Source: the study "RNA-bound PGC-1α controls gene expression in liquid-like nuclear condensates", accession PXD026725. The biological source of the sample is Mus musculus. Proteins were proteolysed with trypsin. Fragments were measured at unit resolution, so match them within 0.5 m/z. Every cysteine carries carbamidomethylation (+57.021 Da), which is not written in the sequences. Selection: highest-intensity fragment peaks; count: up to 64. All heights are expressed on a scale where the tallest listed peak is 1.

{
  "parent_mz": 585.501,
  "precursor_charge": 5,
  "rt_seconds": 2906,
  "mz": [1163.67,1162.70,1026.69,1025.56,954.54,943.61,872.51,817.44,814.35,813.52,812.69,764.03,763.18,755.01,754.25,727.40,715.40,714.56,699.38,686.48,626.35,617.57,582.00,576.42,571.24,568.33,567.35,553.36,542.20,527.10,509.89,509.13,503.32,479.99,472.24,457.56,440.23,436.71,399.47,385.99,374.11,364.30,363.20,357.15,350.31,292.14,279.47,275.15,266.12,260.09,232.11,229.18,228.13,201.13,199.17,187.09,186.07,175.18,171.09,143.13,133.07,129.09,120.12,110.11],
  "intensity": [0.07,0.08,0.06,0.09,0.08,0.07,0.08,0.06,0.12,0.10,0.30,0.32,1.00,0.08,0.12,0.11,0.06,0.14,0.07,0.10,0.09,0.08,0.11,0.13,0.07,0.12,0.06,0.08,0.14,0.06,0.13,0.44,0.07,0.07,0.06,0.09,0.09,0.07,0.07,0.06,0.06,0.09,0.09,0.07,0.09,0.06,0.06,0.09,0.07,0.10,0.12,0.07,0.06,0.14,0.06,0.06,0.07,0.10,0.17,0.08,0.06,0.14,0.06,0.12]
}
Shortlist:
- VAEGQTLDLNCVVPGHAHAQVTWHKR: 99%
Elemental formula: C127H199N41O37S; Calculated monoisotopic mass: 2922.4671 Da; Intensity explained: 52%; Cleavages seen: 15 of 25; Protein match: Basement membrane-specific heparan sulfate proteoglycan core protein (Hspg2, Q05793); Precursor neutral mass: 2922.469 Da
Assigned peaks: {"110.11": "imm(H)", "143.13": "a2", "171.09": "b2", "175.18": "y1", "350.31": "b7++", "357.15": "b4", "440.23": "y3", "509.13": "y13+++", "542.20": "y14+++", "568.33": "b6-H2O", "617.57": "y10++", "626.35": "y4", "699.38": "b7", "714.56": "y12++", "727.40": "y5", "763.18": "y13++", "812.69": "y14++", "814.35": "b8", "872.51": "b17-H2O++", "954.54": "y7", "1025.56": "y8", "1026.69": "y8 iso1", "1162.70": "y9", "1163.67": "y9 iso1"}